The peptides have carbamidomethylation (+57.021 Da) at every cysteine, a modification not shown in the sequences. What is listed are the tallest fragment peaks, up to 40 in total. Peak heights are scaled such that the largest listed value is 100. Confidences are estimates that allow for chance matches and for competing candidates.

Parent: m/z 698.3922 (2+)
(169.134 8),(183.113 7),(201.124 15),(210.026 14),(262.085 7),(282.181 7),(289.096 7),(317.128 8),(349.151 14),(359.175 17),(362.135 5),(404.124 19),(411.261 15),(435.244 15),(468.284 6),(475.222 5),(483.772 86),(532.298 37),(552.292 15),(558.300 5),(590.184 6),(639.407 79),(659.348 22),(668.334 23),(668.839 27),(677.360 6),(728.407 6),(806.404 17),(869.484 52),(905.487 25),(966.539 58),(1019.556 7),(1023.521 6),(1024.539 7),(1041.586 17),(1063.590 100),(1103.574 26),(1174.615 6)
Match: GFKPPPITGQTPR (confidence 90%)
Mods: none
Molecular formula: C64H102N18O17
Calculated monoisotopic mass: 1394.7670 Da
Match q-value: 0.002
Protein match: ferroxidase (f5, A0A1S3NXF1)
Position in protein: 1302-1314
Observed mass: 1394.770 Da
Peaks accounted for: y8++ = 435.244, y9++ = 483.772, y10++ = 532.298, y5 = 558.300, y6 = 659.348, y8 = 869.484, y9 = 966.539, y10 = 1063.590

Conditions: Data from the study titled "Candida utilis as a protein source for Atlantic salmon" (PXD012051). The sample analysed here came from Salmo salar. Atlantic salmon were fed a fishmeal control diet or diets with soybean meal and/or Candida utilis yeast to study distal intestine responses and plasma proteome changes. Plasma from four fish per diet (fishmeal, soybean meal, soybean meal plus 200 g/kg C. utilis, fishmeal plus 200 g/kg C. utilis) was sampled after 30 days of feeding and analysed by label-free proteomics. Sample details: material: blood plasma. Cleaved with trypsin. The instrument used was Q Exactive.